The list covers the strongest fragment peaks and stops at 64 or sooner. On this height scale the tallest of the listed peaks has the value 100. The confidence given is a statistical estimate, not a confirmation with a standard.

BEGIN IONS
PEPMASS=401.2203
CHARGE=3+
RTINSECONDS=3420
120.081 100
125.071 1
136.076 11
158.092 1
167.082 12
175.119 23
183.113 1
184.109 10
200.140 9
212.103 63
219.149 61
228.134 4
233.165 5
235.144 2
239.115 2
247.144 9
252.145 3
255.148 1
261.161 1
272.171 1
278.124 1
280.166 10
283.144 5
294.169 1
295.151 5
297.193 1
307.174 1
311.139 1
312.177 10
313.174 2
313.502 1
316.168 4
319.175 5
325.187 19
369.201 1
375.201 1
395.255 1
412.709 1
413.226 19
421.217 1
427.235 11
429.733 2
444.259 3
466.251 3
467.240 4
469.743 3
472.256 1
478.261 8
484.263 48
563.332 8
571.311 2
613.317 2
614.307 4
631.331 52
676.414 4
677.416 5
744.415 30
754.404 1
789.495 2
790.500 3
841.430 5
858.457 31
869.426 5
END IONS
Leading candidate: VFPNLFATHR [near certain, 99%]
Modified residues: none; Chemical formula: C57H84N16O13; Share of listed intensity explained: 84%; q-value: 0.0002; Source protein: Uncharacterized protein Rv2411c (Rv2411c, P9WLA9); Species: Mycobacterium tuberculosis; Precursor neutral mass: 1200.639 Da; Residues the ladder does not order: V1-F2
Peaks accounted for: 120.08 (immonium F); 158.09 (y_1-NH3); 175.12 (y_1); 184.11 (int. PN-CO); 200.14 (int. NL-CO); 212.10 (int. PN); 219.15 (a_2); 228.13 (int. NL); 233.17 (int. LF-CO); 239.12 (int. TH); 247.14 (b_2); 261.16 (int. LF); 294.17 (y_2-H2O); 295.15 (y_2-NH3); 312.18 (y_2); 316.17 (y_5++); 319.18 (y_8+++); 325.19 (int. PNL); 375.20 (int. NLF); 413.23 (y_3); 421.22 (y_7-NH3++); 429.73 (y_7++); 466.25 (y_4-H2O); 467.24 (y_4-NH3); 469.74 (y_8-NH3++); 472.26 (int. FPNL); 478.26 (y_8++); 484.26 (y_4); 613.32 (y_5-H2O); 614.31 (y_5-NH3); 631.33 (y_5); 744.42 (y_6); 841.43 (y_7-NH3); 858.46 (y_7)

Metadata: Species of origin: Mycobacterium tuberculosis TBR27. The digestion used trypsin. Instrument | Q Exactive.